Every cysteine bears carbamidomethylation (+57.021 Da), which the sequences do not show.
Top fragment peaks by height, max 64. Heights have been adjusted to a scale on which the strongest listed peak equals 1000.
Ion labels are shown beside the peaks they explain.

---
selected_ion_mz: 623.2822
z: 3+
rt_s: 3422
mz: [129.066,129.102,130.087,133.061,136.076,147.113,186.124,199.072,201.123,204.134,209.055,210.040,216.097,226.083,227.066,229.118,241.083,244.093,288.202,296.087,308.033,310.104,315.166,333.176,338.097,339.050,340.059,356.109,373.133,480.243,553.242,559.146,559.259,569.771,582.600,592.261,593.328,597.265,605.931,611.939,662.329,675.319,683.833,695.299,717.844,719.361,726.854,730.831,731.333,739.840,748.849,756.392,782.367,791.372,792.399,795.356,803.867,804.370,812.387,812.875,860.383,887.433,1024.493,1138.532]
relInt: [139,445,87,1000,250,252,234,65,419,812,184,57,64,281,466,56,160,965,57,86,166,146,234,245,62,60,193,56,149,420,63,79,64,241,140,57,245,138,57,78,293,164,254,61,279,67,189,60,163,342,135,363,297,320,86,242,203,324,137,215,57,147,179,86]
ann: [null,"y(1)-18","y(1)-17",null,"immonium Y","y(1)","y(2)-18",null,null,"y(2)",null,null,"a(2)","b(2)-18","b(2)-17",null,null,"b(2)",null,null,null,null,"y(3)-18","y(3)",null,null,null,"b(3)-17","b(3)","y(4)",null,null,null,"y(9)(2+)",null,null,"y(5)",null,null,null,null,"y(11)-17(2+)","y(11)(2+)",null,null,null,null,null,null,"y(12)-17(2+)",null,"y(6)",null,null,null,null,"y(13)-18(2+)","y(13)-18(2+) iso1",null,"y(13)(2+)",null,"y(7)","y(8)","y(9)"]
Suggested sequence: DQEEGK[Carbamyl]NHMYLFEGK (fairly high, 85%) or [Carbamyl]-DQEEGKNHMYLFEGK (very low, 15%)
The doubt is over which residue is modified.
Modified residues: carbamylation on K6 | Elemental formula: C80H118N22O28S | Bond coverage: 12 of 14 | From protein: Chromodomain-helicase-DNA-binding protein 1-like (CHD1L, Q86WJ1) | Protein positions: 564-578 | Taxon: Homo sapiens | Neutral mass: 1866.825 Da | Residues the ladder does not order: D1-Q2, G5-K6

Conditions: Source organism: Homo sapiens. Sample details: strain: LoVo. Protease for the digest: trypsin. Precursor fragmentation: HCD.